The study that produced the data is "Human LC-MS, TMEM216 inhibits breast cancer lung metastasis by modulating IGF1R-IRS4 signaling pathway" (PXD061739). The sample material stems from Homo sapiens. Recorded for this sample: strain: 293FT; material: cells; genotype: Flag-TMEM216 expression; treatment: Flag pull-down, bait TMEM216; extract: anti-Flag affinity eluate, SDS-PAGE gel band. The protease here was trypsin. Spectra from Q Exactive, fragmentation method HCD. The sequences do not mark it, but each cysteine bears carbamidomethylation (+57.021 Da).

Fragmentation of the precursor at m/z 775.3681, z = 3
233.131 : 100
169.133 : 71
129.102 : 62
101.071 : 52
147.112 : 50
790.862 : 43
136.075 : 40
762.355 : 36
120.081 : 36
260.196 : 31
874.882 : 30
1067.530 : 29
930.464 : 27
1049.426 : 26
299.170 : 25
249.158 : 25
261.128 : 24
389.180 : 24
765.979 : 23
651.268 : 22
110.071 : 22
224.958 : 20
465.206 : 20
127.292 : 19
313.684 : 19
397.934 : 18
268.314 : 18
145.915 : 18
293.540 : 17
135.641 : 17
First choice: M(+15.99)LQGLANGPQCAHYCFSLLK (very likely, 90%)
Mods: oxidation on M1 | Mass error: -3.7 ppm | Matched intensity: 65% | Backbone bonds with an ion: 8 of 19 | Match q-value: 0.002 | Protein's organism: Homo sapiens | Neutral mass: 2323.082 Da
Assignments: immonium Q = 101.071, immonium H = 110.071, immonium F = 120.081, y1-18 = 129.102, immonium Y = 136.075, y1 = 147.112, a2 = 233.131, y2 = 260.196, b2 = 261.128, int LQG = 299.170, b3 = 389.180, y12^2 = 762.355, y13^2 = 790.862, y15-17^2 = 874.882, y7 = 930.464, y8 = 1067.530